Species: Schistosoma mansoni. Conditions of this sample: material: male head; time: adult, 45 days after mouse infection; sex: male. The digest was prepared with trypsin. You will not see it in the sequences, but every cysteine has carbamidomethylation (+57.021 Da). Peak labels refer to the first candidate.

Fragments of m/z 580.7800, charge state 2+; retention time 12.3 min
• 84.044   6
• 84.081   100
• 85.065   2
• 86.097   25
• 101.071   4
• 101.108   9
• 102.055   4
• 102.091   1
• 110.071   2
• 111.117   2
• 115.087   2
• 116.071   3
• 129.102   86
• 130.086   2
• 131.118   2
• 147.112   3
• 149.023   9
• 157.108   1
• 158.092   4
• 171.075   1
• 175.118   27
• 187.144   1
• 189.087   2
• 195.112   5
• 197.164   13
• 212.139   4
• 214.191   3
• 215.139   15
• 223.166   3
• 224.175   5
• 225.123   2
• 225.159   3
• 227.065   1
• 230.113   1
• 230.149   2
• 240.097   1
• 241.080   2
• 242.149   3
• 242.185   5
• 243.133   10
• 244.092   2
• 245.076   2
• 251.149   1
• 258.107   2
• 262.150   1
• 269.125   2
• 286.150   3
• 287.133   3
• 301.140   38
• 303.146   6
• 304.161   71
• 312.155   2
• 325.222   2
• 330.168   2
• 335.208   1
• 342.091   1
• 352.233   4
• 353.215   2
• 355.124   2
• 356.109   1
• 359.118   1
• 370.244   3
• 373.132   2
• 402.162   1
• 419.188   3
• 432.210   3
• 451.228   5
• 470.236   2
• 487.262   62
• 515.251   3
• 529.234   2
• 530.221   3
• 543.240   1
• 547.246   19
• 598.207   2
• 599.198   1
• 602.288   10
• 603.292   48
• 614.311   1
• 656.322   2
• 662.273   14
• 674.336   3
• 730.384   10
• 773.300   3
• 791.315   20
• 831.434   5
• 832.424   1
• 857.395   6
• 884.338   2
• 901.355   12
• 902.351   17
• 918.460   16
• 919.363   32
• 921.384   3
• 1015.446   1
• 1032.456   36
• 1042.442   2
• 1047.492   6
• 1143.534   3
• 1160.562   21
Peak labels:
175.118	y1
304.161	y2
419.188	y3
547.246	y4
662.273	y5
791.315	y6
1032.456	y8
242.185	b2
370.244	b3
614.311	b5
857.395	b7
157.108	y1-H2O
158.092	y1-NH3
286.150	y2-H2O
287.133	y2-NH3
402.162	y3-NH3
529.234	y4-H2O
530.221	y4-NH3
773.300	y6-H2O
901.355	y7-H2O
902.351	y7-NH3
224.175	b2-H2O
225.159	b2-NH3
352.233	b3-H2O
353.215	b3-NH3
101.108	a1
214.191	a2
355.124	internal QED-H2O
359.118	internal DQD
373.132	internal QED
84.044	E-H2O immonium
84.081	K-NH3 immonium
86.097	L/I immonium
101.071	Q immonium
102.055	E immonium
Possible sequences:
1. KLQEDQDER (99%)
Mods: none
Theoretical neutral mass: 1159.5469 Da
Error: -1.3 ppm
Matched intensity: 46%
Backbone bonds with an ion: 8 of 8
Order not shown by the fragments: none